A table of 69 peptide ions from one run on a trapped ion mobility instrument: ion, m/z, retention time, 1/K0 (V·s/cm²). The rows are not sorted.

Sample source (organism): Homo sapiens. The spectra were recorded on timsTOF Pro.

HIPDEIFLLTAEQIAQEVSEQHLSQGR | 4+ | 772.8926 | 103.3 min | 0.988
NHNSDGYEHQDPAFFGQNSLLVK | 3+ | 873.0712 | 57.7 min | 0.968
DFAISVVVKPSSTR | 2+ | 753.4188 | 56.6 min | 1.074
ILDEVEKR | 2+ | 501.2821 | 25.3 min | 0.852
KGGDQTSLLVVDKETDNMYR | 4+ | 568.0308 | 48.1 min | 0.857
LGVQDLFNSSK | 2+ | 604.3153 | 64.7 min | 0.920
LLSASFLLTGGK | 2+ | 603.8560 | 74.2 min | 0.935
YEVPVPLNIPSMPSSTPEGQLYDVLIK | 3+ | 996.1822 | 104.5 min | 1.029
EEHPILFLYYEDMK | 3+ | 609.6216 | 78.0 min | 0.805
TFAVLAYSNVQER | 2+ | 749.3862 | 59.3 min | 1.036
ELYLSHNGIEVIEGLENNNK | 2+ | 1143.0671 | 72.7 min | 1.253
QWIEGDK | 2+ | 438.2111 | 26.5 min | 0.764
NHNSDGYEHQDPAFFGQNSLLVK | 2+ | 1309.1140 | 57.8 min | 1.295
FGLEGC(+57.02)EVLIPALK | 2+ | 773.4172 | 85.1 min | 1.047
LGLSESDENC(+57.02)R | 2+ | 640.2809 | 29.7 min | 0.935
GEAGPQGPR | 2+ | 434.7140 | 4.6 min | 0.755
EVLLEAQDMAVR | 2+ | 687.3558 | 57.7 min | 0.989
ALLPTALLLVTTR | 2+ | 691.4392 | 96.0 min | 0.992
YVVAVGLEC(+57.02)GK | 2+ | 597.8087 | 48.1 min | 0.915
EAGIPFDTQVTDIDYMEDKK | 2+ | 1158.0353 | 71.7 min | 1.251
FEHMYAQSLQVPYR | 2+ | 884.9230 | 52.8 min | 1.100
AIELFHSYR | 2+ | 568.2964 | 44.4 min | 0.918
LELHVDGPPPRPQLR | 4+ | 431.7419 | 47.2 min | 0.807
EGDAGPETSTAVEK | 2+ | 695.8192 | 23.3 min | 0.953
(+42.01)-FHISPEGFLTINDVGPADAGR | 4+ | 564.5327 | 78.9 min | 0.892
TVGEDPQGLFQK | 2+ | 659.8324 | 47.5 min | 0.937
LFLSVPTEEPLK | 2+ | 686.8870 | 72.4 min | 1.002
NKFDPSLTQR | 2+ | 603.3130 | 28.1 min | 0.901
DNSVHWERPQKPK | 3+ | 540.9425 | 21.3 min | 0.775
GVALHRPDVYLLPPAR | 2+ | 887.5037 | 53.2 min | 1.131
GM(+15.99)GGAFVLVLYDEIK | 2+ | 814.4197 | 92.2 min | 1.078
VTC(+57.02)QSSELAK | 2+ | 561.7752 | 18.0 min | 0.875
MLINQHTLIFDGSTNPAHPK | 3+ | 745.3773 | 55.0 min | 1.000
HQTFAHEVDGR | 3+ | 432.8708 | 16.3 min | 0.760
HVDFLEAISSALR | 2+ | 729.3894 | 87.5 min | 1.011
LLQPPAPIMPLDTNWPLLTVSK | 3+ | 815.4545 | 105.5 min | 0.982
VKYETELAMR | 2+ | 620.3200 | 34.6 min | 0.953
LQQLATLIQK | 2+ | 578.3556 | 53.2 min | 0.920
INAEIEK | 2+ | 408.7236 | 22.4 min | 0.791
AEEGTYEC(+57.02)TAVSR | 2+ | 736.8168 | 27.8 min | 0.976
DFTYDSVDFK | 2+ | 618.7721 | 60.5 min | 0.941
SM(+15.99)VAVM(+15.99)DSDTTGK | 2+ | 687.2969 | 21.2 min | 0.944
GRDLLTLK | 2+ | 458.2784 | 34.0 min | 0.846
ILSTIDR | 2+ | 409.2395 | 29.8 min | 0.783
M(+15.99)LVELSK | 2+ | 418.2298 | 32.6 min | 0.776
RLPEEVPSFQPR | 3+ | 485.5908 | 46.9 min | 0.788
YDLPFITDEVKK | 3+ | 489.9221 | 65.2 min | 0.815
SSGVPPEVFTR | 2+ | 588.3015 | 44.4 min | 0.900
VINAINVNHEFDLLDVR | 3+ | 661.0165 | 78.3 min | 0.915
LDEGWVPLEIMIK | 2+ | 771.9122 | 97.2 min | 1.030
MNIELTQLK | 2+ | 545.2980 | 55.4 min | 0.870
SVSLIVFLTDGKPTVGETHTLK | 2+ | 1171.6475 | 73.9 min | 1.316
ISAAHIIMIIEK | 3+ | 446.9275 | 64.3 min | 0.840
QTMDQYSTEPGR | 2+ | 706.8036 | 27.8 min | 0.961
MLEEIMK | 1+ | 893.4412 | 45.2 min | 1.137
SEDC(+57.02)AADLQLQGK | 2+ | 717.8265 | 36.7 min | 0.961
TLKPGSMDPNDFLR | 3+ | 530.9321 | 57.0 min | 0.824
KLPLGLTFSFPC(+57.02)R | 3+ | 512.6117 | 76.4 min | 0.805
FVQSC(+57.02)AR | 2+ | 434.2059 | 13.0 min | 0.778
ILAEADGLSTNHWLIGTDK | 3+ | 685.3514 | 68.7 min | 0.900
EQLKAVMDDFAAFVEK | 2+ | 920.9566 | 86.2 min | 1.154
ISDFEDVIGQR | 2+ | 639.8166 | 57.1 min | 0.930
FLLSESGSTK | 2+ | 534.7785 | 39.0 min | 0.864
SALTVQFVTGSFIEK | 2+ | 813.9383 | 79.7 min | 1.059
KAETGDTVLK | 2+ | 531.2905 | 13.5 min | 0.872
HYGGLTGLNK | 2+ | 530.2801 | 25.1 min | 0.872
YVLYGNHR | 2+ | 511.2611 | 22.2 min | 0.850
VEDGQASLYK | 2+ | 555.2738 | 26.7 min | 0.868
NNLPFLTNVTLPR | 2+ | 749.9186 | 81.8 min | 1.016